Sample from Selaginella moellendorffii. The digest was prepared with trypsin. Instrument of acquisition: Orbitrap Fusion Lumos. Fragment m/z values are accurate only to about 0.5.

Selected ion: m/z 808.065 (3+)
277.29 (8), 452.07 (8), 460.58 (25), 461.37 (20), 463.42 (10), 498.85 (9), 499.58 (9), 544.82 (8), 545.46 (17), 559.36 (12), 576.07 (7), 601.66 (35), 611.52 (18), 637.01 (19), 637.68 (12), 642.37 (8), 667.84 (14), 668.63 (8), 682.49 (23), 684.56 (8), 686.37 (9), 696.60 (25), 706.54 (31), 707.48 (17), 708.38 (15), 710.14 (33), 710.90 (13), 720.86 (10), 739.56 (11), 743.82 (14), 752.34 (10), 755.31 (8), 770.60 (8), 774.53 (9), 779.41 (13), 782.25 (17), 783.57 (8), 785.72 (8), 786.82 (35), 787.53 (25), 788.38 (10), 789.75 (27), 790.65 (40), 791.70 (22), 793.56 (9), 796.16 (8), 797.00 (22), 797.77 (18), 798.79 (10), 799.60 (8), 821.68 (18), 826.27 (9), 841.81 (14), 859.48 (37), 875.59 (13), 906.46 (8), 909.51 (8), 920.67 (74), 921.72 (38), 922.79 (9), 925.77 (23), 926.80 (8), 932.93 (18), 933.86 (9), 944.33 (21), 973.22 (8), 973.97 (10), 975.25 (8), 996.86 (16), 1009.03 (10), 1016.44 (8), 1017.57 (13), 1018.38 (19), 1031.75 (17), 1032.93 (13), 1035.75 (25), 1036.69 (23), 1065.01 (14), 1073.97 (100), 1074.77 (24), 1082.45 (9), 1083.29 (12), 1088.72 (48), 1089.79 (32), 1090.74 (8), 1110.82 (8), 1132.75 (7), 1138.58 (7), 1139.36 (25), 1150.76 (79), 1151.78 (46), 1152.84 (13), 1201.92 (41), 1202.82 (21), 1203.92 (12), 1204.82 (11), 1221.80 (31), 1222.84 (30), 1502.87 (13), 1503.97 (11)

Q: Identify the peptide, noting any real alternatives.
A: IYPGGAFDPLGLADDPDTFAELK, near certain

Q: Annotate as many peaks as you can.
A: 277.29 (b2) | 460.58 (y4) | 576.07 (y10^2) | 601.66 (b12^2) | 611.52 (y11^2) | 637.01 (b13^2) | 696.60 (y13^2) | 706.54 (b7) | 707.48 (b7 13C) | 752.34 (b15^2) | 821.68 (b8) | 920.67 (y8) | 921.72 (y8 13C) | 932.93 (y17^2) | 973.22 (b19-H2O^2) | 996.86 (y19^2) | 1031.75 (b10) | 1032.93 (b10 13C) | 1035.75 (y9) | 1073.97 (y21^2) | 1082.45 (b21^2) | 1088.72 (b11) | 1089.79 (b11 13C) | 1132.75 (y10-H2O) | 1150.76 (y10) | 1151.78 (y10 13C) | 1201.92 (b12) | 1202.82 (b12 13C) | 1221.80 (y11) | 1222.84 (y11 13C) | 1502.87 (b15) | 1503.97 (b15 13C)